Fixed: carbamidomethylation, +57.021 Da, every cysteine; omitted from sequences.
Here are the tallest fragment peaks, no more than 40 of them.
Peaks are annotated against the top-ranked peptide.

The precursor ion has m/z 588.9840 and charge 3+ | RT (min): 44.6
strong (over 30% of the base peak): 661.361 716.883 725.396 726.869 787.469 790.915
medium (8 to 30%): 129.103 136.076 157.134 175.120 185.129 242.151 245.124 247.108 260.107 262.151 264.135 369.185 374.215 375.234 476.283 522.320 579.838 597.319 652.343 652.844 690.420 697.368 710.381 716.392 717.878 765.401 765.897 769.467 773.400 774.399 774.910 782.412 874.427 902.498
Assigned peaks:
y9++: 522.320
y10++: 579.838
y11++: 661.361
y12++: 725.396
y13++: 790.915
b2+: 185.129
y1-H2O+: 129.103
y12-H2O++: 716.392
y12-NH3++: 716.883
a2+: 157.134
internal-GAL: 242.151
internal-MQ: 260.107
immonium Y: 136.076
Peptide matches:
1. ALMQYDETLRGALRK (0.90)
Modifications: none
Molecular formula: C76H129N23O23S
Monoisotopic mass: 1763.9352 Da
Share of listed intensity explained: 52%
Bonds covered: 5 of 14
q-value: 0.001
Order not shown by the fragments: A1-L2, E7-K15

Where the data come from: Protein digestion was performed with trypsin. Instrument: Q Exactive HF; fragmentation: HCD.